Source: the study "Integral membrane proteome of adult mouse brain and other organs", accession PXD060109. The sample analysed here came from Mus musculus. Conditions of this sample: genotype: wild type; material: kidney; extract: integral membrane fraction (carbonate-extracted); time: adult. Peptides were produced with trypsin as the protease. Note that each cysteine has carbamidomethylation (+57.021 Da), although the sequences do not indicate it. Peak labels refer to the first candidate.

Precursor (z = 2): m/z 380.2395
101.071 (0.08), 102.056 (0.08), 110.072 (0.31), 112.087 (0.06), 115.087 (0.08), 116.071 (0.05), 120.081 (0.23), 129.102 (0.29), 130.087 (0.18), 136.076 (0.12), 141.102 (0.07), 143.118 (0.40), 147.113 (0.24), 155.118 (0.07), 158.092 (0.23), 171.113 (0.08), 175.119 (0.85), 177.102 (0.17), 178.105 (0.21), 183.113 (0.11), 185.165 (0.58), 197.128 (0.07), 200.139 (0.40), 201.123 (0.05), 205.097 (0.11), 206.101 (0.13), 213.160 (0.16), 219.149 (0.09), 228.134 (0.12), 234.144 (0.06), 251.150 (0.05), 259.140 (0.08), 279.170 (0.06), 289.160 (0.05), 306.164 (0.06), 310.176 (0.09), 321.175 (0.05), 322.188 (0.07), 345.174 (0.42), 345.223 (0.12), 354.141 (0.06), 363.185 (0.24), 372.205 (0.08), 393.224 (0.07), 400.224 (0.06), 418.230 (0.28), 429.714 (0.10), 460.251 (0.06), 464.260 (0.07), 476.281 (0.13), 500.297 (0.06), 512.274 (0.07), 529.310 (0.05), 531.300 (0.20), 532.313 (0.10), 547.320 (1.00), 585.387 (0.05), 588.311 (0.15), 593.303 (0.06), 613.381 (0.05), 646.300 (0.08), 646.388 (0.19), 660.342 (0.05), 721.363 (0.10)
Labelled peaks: R-NH3 immonium at 112.087; y(1)-NH3 at 158.092; y(1) at 175.119; a(2) at 185.165; b(2) at 213.160; y(2)-NH3 at 259.140; y(4) at 476.281; y(5)-H2O at 529.310; y(5) at 547.320; y(6) at 646.388
Plausible peptides:
* IVASITR (prob. 95%)
Modified residues: none | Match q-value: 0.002 | Organism: Mus musculus | Observed mass: 758.464 Da